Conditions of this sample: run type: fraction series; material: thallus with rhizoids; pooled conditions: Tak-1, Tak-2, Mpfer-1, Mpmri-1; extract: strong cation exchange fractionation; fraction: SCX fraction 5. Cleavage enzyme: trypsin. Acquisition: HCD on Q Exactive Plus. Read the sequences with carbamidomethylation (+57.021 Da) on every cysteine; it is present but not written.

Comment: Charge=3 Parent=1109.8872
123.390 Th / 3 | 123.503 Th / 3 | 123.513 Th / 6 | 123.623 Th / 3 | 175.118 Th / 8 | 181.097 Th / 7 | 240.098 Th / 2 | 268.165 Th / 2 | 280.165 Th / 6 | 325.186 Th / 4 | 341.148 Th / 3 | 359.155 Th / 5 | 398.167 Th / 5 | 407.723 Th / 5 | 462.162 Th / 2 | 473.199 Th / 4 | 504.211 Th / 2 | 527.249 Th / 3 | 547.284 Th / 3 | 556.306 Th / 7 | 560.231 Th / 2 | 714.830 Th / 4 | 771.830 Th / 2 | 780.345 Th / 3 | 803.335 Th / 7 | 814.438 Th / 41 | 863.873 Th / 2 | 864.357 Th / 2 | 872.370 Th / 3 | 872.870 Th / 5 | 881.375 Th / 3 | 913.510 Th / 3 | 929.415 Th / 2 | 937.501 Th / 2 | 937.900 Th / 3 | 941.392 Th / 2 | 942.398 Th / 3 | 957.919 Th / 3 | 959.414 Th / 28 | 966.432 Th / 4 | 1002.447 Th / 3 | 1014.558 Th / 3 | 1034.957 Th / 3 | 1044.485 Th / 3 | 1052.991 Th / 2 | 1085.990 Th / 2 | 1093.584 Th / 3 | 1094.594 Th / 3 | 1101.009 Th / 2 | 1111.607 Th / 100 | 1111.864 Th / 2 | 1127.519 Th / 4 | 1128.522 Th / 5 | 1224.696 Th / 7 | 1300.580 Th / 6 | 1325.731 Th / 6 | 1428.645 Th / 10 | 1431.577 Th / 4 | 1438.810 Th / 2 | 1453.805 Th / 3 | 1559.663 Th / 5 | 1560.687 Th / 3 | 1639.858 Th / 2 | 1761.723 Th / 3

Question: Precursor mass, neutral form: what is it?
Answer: 3326.640 Da; that is (m/z − 1.00728) times 3.

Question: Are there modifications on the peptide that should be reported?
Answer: Yes, it is modified: acetylation on the N-terminus.

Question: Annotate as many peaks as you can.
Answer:
  175.118 y1
  240.098 b2-H2O
  268.165 int PGL
  341.148 b3-H2O
  359.155 b3
  398.167 b4-H2O
  407.723 y8++
  462.162 int QMSD
  473.199 b5
  547.284 y5
  556.306 y11++
  560.231 b6
  714.830 b13++
  771.830 b14-NH3++
  780.345 b14++
  814.438 y8
  872.370 b16-H2O++
  872.870 b16-NH3++
  881.375 b16++
  913.510 y9
  929.415 b17-NH3++
  941.392 b9-H2O
  942.398 b9-NH3
  957.919 b18-NH3++
  959.414 b9
  966.432 b18++
  1014.558 y10
  1093.584 y11-H2O
  1094.594 y11-NH3
  1111.607 y11
  1224.696 y12
  1300.580 b12
  1325.731 y13
  1428.645 b13
  1453.805 y15
  1559.663 b14
  1761.723 b16

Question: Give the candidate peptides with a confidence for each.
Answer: (+42.01)-TNTGGSENRPPFQMSDLGATLPTVPGLSAVDR
Assignment confidence: good

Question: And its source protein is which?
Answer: Nucleosome assembly protein (Mp_6g17990, A0AAF6BT83), residues 2 to 33; the same sequence is also encoded elsewhere (other genes: 1).